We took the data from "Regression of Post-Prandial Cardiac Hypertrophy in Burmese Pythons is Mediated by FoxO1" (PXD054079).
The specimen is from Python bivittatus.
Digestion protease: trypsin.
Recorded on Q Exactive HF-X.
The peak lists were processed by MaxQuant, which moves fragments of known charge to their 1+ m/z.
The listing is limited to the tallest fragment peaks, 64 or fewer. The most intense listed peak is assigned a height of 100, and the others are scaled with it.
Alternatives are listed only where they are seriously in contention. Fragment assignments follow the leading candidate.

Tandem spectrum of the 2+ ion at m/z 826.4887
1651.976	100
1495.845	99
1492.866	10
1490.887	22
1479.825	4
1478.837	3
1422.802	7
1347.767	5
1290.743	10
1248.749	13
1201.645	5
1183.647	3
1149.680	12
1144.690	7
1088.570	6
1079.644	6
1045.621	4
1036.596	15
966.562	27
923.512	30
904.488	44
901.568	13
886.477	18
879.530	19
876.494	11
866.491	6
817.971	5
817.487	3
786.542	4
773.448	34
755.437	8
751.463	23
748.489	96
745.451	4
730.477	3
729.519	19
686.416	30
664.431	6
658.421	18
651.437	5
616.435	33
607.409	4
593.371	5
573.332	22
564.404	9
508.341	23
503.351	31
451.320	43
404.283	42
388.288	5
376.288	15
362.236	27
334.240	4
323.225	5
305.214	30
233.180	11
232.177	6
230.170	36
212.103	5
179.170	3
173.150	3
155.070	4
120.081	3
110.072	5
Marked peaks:
y1: 451.320
y2: 564.404
y3: 651.437
y4: 748.489
y5: 879.530
y6: 966.562
y7: 1079.644
y9: 1290.743
b1: 362.236
b3: 573.332
b4: 686.416
b5: 773.448
b6: 904.488
b8: 1088.570
y4-H2O: 730.477
b5-H2O: 755.437
b6-H2O: 886.477
b9-H2O: 1183.647
a1: 334.240
a4: 658.421
a5: 745.451
a6: 876.494
parent-H2O^2+: 817.487
parent-NH3^2+: 817.971
parent: 1651.976
tag ion: 305.214
Best match: [TMTpro]-GPNISMPSLK[TMTpro]
Chance of being right: 99%
Modified residues: a TMTpro tag on the N-terminus and a TMTpro tag on K10; Molecular formula: C61[13C]14H128N14[15N]4O20S; Theoretical neutral mass: 1650.9624 Da; Error: +0.3 ppm; Bond coverage: 8 of 9; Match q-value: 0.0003; Taxon: Python bivittatus; Neutral mass: 1650.963 Da; Order not shown by the fragments: P2-N3